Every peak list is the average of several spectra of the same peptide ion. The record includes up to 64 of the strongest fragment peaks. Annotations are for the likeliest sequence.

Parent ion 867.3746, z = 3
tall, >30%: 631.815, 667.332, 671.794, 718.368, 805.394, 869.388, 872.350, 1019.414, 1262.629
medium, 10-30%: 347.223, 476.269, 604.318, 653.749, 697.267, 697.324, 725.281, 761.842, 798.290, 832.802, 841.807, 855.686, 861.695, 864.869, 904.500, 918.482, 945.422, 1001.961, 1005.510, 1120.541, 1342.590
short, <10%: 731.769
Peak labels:
347.223 y3 +SLK
476.269 y4 +E
604.318 y5 +Q
718.368 y6 +N
805.394 y7 +S
918.482 y8 +L
1005.510 y9 +S
1120.541 y10 +D
864.869 y16++
725.281 b6
872.350 b7 +F
1019.414 b8 +F
653.749 b11++ +N[Deamidated]GD
697.267 b12++ +S
798.290 b14++ +SD
841.807 b15++ +S
731.769 b13-H2O++
832.802 b15-H2O++
861.695 parent-NH3+++
Ranking:
- THPEMEFFN[Deamidated]GDSSDSLSNQESLK: 99%
Modified residues: deamidation on N9
Theoretical neutral mass: 2599.1020 Da
Bond coverage: 13 of 22
Order not shown by the fragments: T1-E6, N9-D11, S21-K23

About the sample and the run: The biological source of the sample is Zea mays. Ions fragmented via CID.